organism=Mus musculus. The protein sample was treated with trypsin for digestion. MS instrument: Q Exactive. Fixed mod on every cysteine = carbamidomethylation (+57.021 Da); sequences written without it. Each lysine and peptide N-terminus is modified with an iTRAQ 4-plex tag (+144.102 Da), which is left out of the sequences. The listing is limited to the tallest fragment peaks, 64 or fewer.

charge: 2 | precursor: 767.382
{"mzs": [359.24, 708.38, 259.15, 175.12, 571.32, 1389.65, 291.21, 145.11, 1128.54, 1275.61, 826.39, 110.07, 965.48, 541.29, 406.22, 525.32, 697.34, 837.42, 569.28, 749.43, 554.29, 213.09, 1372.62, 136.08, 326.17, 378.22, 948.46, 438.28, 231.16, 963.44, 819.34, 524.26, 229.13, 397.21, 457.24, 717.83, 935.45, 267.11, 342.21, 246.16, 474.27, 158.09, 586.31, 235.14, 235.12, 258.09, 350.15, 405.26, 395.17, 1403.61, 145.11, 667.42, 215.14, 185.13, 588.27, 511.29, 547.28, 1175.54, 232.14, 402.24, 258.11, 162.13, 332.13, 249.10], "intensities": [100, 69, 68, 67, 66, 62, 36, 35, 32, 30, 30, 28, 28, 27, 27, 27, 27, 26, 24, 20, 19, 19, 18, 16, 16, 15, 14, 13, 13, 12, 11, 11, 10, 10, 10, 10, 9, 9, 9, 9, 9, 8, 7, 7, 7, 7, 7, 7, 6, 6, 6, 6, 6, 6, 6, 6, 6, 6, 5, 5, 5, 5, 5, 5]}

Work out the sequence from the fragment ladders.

Precursor m/z = 767.382, charge = 2+, neutral mass = 1532.749 Da.

From a start of water plus a proton (19.018), the y ions read from the C-terminal end:
y1 175.12: +156.10 = R
y2 246.16: +71.04 = A
y3 359.24: +113.08 = L/I
y4 474.27: +115.03 = D
y5 571.32: +97.05 = P
y6 708.38: +137.06 = H
y7 837.42: +129.04 = E
y8 965.48: +128.06 = Q
y9 1128.54: +163.06 = Y
y10 1275.61: +147.07 = F
Mass difference, last y ion to MH+: 258.15 = N with the terminal +144.10

For the b series, read from the N-terminus and start from a proton (1.007):
b1 259.15: +258.14 = N with the terminal +144.10
b2 406.22: +147.07 = F
b3 569.28: +163.06 = Y
b4 697.34: +128.06 = Q
b5 826.39: +129.05 = E
b6 963.44: +137.05 = H

Result: NFYQEHPDLAR, 1532.749 Da (calculated). These steps cannot tell L from I.

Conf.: near certain
Peak assignments: 110.07 H immonium, 136.08 Y immonium, 145.11 intact tag, 158.09 y1-NH3, 175.12 y1, 185.13 int LA, 213.09 int PD, 229.13 y2-NH3, 231.16 a1, 235.12 int HP, 246.16 y2, 249.10 int EH-H2O, 258.11 int QE, 259.15 b1, 267.11 int EH, 326.17 int PDL, 342.21 y3-NH3, 350.15 int HPD, 359.24 y3, 378.22 a2, 395.17 int QEH, 397.21 int PDLA, 406.22 b2, 457.24 y4-NH3, 474.27 y4, 541.29 a3, 554.29 y5-NH3, 569.28 b3, 571.32 y5, 588.27 b8++, 697.34 b4, 708.38 y6, 826.39 b5, 837.42 y7, 935.45 a6, 948.46 y8-NH3, 963.44 b6, 965.48 y8, 1128.54 y9, 1275.61 y10